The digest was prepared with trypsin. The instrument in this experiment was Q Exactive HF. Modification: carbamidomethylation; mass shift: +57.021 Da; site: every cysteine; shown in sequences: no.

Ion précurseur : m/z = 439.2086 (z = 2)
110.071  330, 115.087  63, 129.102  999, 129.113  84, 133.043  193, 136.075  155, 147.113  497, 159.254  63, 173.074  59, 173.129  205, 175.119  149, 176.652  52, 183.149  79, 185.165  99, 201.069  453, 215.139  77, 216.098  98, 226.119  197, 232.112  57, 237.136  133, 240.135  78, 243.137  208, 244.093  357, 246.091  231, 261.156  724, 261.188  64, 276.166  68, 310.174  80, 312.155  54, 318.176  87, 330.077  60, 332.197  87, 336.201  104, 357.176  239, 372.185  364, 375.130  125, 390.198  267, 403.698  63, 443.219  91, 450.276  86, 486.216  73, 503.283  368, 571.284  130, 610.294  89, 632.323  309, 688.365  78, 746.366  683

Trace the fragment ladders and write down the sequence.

The precursor at m/z 439.2086 with charge 2+ has a neutral mass of 876.403 Da.

y ions in order from the C-terminus, measured from water plus a proton (19.018):
y1 147.113: +128.095 = K
y2 261.156: +114.043 = N
y3 390.198: +129.042 = E
y4 503.283: +113.085 = L/I
y5 632.323: +129.040 = E
y6 746.366: +114.043 = N
Going from the last y ion to the whole peptide (MH+): 131.04 = M

From a start of one proton (1.007), the b ions read from the N-terminal end:
b2 246.091: +245.084 = a mass that would fit M + N
b3 375.130: +129.039 = E

The peptide assignment is MNELENK, for which the calculated mass is 876.401 Da. The ladders do not distinguish L from I.

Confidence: near certain
Peaks accounted for:
y1-H2O 129.102
y1 147.113
internal NE-CO 216.098
y4-H2O(2+) 243.137
internal NE 244.093
b2 246.091
y2 261.156
internal NEL 357.176
y3-H2O 372.185
b3 375.130
y3 390.198
internal NELE 486.216
y4 503.283
y5 632.323
y6 746.366